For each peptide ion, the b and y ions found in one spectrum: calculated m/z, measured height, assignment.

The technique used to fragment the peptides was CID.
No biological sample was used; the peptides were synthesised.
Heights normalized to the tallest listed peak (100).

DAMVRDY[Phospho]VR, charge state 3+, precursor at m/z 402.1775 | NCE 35
(175.119 2) = y(1)
(187.071 9) = b(2)
(274.187 2) = y(2)
(287.144 1) = b(5) 2+
(318.112 3) = b(3)
(344.658 3) = b(6) 2+
(394.676 9) = y(5) 2+
(444.210 44) = y(6) 2+
(509.731 100) = y(7) 2+
(545.249 2) = y(8) 2+
(632.244 1) = y(4)

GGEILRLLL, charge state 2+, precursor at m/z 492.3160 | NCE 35
(244.093 3) = b(3)
(245.186 4) = y(2)
(357.177 6) = b(4)
(358.270 3) = y(3)
(370.773 6) = y(6) 2+
(426.769 100) = b(8) 2+
(435.295 2) = y(7) 2+
(470.261 7) = b(5)
(514.371 11) = y(4)
(626.362 8) = b(6)
(627.455 18) = y(5)
(739.446 17) = b(7)
(740.539 11) = y(6)
(852.530 31) = b(8)

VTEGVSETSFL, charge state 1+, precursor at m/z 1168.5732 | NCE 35
(387.187 3) = b(4)
(467.250 2) = y(4)
(486.256 5) = b(5)
(573.288 5) = b(6)
(683.325 9) = y(6)
(702.330 35) = b(7)
(782.393 2) = y(7)
(803.378 21) = b(8)
(839.415 9) = y(8)
(890.410 20) = b(9)
(968.457 15) = y(9)
(1037.479 100) = b(10)
(1069.505 3) = y(10)